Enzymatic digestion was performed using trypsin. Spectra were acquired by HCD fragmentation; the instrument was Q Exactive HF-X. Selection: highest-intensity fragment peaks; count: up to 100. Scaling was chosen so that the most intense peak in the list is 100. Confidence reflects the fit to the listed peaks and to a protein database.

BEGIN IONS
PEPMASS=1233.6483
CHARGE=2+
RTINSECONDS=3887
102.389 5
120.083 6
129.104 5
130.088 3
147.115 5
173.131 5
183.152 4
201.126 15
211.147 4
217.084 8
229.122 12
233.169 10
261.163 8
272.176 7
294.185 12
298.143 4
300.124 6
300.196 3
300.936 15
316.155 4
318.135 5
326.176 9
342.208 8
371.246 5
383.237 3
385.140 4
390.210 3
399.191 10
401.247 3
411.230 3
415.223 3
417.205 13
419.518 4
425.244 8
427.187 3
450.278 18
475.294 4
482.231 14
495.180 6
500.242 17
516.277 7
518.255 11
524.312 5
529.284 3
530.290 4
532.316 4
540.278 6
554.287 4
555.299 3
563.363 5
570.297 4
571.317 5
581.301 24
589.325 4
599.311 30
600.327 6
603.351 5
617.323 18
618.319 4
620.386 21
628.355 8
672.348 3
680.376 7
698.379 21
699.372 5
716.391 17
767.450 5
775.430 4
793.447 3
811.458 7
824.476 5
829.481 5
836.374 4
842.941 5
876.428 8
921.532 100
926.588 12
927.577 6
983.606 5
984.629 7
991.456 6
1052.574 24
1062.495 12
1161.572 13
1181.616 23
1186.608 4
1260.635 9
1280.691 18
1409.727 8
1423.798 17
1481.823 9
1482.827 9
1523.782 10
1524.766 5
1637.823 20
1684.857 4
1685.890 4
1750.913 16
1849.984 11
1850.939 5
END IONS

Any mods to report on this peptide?
None to report.

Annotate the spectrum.
147.12 is y1, 294.19 is y2, 450.28 is y4, 563.36 is y5, 620.39 is y6, 767.45 is y7, 824.48 is y8, 921.53 is y9, 1052.57 is y10, 1181.62 is y11, 1280.69 is y12, 1409.73 is y13, 1523.78 is y14, 1637.82 is y15, 1750.91 is y16, 1849.98 is y17, 201.13 is b2, 417.21 is b4, 518.26 is b5, 617.32 is b6, 716.39 is b7, 829.48 is b8, 1186.61 is b11, 129.10 is y1-H2O, 130.09 is y1-NH3, 603.35 is y6-NH3, 399.19 is b4-H2O, 500.24 is b5-H2O, 599.31 is b6-H2O, 698.38 is b7-H2O, 811.46 is b8-H2O, 173.13 is a2, 589.33 is a6, 217.08 is internal-TD, 229.12 is internal-EV, 298.14 is internal-DTV-H2O, 300.12 is internal-TDT-H2O, 300.20 is internal-TVV, 316.16 is internal-DTV, 318.14 is internal-TDT, 415.22 is internal-DTVV, 529.28 is internal-PGFGLG, 120.08 is F immonium

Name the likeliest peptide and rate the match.
SLTDTVVLNNEVEMPGFGLGVFK
Conf.: 0.95

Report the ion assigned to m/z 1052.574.
m/z: 1052.574 | Ion: y10 | Description: the last 10 residues (MPGFGLGVFK), charge 1+

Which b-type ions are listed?
b2, b4, b5, b6, b7, b8 and b11.